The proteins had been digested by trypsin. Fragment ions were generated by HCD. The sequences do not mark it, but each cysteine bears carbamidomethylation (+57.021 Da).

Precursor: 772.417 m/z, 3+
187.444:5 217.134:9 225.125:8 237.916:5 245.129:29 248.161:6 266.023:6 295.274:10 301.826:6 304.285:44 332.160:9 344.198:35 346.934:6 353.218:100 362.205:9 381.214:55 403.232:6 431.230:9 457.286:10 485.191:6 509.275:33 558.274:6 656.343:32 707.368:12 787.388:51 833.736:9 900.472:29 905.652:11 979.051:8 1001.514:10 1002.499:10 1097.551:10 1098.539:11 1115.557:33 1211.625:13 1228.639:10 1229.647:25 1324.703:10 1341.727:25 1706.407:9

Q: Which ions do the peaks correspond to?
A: 248.161 [y2]; 362.205 [y3]; 509.275 [y4]; 656.343 [y5]; 787.388 [y6]; 900.472 [y7]; 1001.514 [y8]; 1115.557 [y9]; 1228.639 [y10]; 1341.727 [y11]; 225.125 [b2]; 381.214 [b4]; 344.198 [y3-H2O]; 1097.551 [y9-H2O]; 1098.539 [y9-NH3]; 1211.625 [y10-NH3]; 1324.703 [y11-NH3]; 353.218 [a4]; 217.134 [PF-CO internal]; 245.129 [PF internal]; 332.160 [SPF internal]; 431.230 [SPFV internal]; 457.286 [PFVL internal]

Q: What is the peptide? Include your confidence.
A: [Gln->pyro-Glu]-QLGVYSPFVLLNTLMFFNTK
Assignment confidence: high, 90%

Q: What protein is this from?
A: Zinc finger MYM-type protein 3 (ZMYM3, Q14202), residues 1199 to 1218.

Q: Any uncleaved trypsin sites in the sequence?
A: It has none.

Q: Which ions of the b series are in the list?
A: b2 and b4.